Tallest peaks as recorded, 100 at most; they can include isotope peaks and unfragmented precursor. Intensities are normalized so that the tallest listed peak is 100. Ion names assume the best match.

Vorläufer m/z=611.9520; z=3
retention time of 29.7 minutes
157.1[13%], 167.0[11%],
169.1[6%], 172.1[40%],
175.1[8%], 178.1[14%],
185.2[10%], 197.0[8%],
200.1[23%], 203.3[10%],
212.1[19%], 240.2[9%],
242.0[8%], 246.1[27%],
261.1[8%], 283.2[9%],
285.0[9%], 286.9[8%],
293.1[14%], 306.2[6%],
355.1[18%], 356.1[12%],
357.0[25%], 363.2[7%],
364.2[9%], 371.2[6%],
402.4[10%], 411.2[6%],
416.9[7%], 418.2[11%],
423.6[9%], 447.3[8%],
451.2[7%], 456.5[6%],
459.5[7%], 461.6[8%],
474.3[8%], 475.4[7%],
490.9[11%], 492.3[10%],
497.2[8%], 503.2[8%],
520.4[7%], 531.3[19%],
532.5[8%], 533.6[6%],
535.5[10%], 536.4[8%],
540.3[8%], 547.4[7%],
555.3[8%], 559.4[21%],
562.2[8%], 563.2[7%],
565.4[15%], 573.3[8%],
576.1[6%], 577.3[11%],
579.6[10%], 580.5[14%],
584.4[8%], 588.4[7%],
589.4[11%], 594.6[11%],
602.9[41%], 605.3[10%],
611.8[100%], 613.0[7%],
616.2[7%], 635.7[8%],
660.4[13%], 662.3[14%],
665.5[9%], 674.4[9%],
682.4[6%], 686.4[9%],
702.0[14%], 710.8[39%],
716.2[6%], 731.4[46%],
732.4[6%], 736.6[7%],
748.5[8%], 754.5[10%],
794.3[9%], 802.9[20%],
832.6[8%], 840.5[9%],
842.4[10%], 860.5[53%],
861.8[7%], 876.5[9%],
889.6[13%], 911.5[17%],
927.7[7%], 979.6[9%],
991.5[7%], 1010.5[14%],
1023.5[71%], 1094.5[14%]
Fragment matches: 565.4: y4, 605.3: y10^2, 662.3: y11^2 or y5-H2O, 710.8: y12^2, 754.5: y13^2, 802.9: y14^2, 840.5: y6 or b16^2, 911.5: y7, 1010.5: y8
Candidate: ASAPSPNAQVAC(+57.02)DHC(+57.02)LK(+8.01) (0.90)
Modified residues: carbamidomethylation on C12, carbamidomethylation on C15 and a heavy SILAC label on K17; Molecular formula: C68[13C]6H120N22[15N]2O26S2; Monoisotopic mass: 1832.8389 Da; Cleavages seen: 7 of 16; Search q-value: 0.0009; Source protein: E3 ubiquitin/ISG15 ligase TRIM25 (TRIM25, Q14258); Position in protein: 96-112; Taxon: Homo sapiens; Order not fixed by the main ion series: A1-A3, P6-N7, A8-Q9, A11-D13, H14-K17

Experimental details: Source organism: Homo sapiens. The study maps the human mitochondrial TOM complex interactome and identifies TRABD as a new interactor. In this dataset, HEK293 cells were treated with TRABD siRNA or non-targeting siRNA, SILAC labelled, and lysates were mixed to measure the effect of TRABD knockdown on the cellular proteome, in four biological replicates with a label switch. Experimental condition: strain: HEK293 Flp-In T-REx; material: whole cell lysate; medium: SILAC DMEM high glucose with 10% dialyzed FBS; time: 72 h after siRNA transfection; silac mix: TRABD siRNA versus non-targeting siRNA. The peptides come from proteins digested with trypsin. Tandem mass spectra were obtained on Orbitrap Ascend by means of HCD fragmentation. Fragment m/z values are accurate only to about 0.5.